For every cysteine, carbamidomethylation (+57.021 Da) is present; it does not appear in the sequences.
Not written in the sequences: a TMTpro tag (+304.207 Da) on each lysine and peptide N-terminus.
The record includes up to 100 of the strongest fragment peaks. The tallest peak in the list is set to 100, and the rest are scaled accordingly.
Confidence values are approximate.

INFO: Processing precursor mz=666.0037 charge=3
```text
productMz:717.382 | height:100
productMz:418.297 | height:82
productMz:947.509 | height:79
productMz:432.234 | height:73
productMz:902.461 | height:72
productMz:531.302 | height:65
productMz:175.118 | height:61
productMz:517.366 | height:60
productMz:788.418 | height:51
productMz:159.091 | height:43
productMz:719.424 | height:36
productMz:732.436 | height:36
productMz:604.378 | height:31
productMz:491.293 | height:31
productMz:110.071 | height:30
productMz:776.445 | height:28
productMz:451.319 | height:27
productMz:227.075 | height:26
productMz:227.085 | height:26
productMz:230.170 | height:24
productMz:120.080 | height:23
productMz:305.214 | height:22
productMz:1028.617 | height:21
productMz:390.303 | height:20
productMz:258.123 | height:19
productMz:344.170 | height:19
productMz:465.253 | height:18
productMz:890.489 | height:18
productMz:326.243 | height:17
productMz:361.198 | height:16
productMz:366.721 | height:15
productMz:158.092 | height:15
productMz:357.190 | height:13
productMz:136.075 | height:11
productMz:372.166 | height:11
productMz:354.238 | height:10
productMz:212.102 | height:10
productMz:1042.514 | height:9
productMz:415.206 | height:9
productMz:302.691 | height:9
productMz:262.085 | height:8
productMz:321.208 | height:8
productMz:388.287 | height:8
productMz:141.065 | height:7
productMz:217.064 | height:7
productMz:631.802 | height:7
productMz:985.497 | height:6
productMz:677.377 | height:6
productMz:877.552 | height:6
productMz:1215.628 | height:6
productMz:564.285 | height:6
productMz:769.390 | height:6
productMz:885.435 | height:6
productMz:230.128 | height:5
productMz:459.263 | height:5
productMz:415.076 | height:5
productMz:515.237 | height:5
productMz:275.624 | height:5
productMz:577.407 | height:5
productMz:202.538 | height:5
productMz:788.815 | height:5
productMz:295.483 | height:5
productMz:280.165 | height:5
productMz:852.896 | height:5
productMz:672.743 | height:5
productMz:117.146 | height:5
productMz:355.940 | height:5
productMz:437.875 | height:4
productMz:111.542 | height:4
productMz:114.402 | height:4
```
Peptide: IVSDGNGM[Oxidation]NAWVAWR, probability 99%
Modifications: oxidation on M8 | Explained intensity: 65% | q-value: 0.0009 | Taxon: Gallus gallus | Neutral mass: 1994.989 Da | Residues the ladder does not order: S3-D4
Peak identities: y1-NH3 = 158.092; W immonium = 159.091; y1 = 175.118; internal AW-CO = 230.128; internal AW = 258.123; internal M[Oxidation]N = 262.085; tag ion = 305.214; y2-NH3 = 344.170; internal AWV = 357.190; y2 = 361.198; internal NAW = 372.166; a1 = 390.303; y3-NH3 = 415.206; b1 = 418.297; y3 = 432.234; b2 = 517.366; y4 = 531.302; y5 = 717.382; b4 = 719.424; b5 = 776.445; y6 = 788.418; y7-NH3 = 885.435; b6 = 890.489; y7 = 902.461; b7 = 947.509; y8-CH4SO = 985.497; y9-CH4SO = 1042.514; b10-CH4SO = 1215.628

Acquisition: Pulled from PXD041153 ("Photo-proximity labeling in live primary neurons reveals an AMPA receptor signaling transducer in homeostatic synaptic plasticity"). The sample material stems from Rattus norvegicus. Experimental condition: material: primary neurons. The proteins had been digested by trypsin. Data were collected on Orbitrap Exploris 480. Multiply charged fragments may be listed at their singly charged m/z, since the data were charge-deconvoluted.